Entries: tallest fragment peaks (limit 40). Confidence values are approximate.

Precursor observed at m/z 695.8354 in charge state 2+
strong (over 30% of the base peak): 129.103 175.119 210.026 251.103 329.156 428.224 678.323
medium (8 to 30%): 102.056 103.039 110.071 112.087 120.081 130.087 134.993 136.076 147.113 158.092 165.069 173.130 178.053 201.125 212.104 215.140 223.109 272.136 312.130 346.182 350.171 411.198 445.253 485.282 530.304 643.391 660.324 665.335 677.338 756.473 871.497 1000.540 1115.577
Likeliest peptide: M(+15.99)QDEDLLNQIR, secure
Calculated monoisotopic mass: 1389.6558 Da
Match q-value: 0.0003
Protein's organism: Saccharomyces cerevisiae
Measured neutral mass: 1389.656 Da
What each peak is:
mz,ion
102.056,imm(E)
112.087,imm(R-NH3)
158.092,y1-NH3
175.119,y1
212.104,b2-CH4SO
530.304,y4
643.391,y5
756.473,y6
871.497,y7
1000.540,y8
1115.577,y9

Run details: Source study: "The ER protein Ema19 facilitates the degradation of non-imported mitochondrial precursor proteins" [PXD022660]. Organisms in this study: Chlamydomonas reinhardtii and Saccharomyces cerevisiae. Recorded for this sample: material: cell lysate; medium: full medium with 2% glucose; extract: GFP-Trap co-immunoprecipitation, on-bead tryptic digest. Proteins were digested with trypsin. Measured on Q Exactive HF. Peaks come from MaxQuant's processed lists, in which most multiply charged fragments are given as 1+.